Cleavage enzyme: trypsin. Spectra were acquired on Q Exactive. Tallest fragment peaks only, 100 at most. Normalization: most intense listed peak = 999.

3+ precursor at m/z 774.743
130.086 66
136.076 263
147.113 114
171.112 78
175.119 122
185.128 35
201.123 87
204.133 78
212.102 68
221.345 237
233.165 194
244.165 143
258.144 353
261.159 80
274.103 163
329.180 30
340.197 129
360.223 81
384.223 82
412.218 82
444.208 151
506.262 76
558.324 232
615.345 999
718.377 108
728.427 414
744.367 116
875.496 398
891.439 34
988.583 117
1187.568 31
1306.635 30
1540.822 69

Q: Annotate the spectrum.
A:
mz,ion
147.113,y1 +K
204.133,y2 +G
360.223,y4 +GV
558.324,y6 +PT
615.345,y7 +G
728.427,y8 +L
875.496,y9 +F
988.583,y10 +L
258.144,b3 +SGL
329.180,b4 +A
444.208,b5 +D
1187.568,b12
130.086,y1-NH3
171.112,int. GL
185.128,int. LA
212.102,int. PN
233.165,int. FL-CO
261.159,int. FL
340.197,int. PNK
412.218,int. PTGVG
136.076,imm(Y)

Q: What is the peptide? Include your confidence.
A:
1. SGLADPNKPYGSFLFLGPTGVGK (99%)